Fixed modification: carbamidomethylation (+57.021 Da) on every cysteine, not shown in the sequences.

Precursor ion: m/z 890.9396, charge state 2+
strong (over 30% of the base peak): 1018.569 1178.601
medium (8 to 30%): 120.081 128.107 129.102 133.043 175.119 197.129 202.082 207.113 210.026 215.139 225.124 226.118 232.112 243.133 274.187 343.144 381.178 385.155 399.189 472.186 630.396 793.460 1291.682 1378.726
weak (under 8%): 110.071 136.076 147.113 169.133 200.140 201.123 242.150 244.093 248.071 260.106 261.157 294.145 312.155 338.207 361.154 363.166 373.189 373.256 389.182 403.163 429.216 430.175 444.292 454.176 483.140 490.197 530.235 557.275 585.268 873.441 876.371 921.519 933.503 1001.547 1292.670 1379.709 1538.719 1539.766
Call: (+42.01)-LSCSLCPQYSVAVVR (99%)
Share of listed intensity explained: 63%
Bonds covered: 12 of 14
Protein's organism: Homo sapiens
Observed mass: 1779.865 Da
Residues the ladder does not order: L1-S2, S10-V11
Peak assignments: 175.119 is y1, 274.187 is y2, 373.256 is y3, 444.292 is y4, 630.396 is y6, 793.460 is y7, 921.519 is y8, 1018.569 is y9, 1178.601 is y10, 1291.682 is y11, 1378.726 is y12, 243.133 is b2, 403.163 is b3, 490.197 is b4, 1001.547 is y9-NH3, 225.124 is b2-H2O, 385.155 is b3-H2O, 472.186 is b4-H2O, 585.268 is b5-H2O, 128.107 is a1, 215.139 is a2, 201.123 is int(SL), 226.118 is int(PQ), 248.071 is int(SC), 343.144 is int(CSL-H2O), 361.154 is int(CSL), 389.182 is int(PQY), 133.043 is imm C(cam), 136.076 is imm Y

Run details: organism=Homo sapiens. The sample: material: ejaculated spermatozoa. The digest was prepared with trypsin. Which fragmentation method? HCD.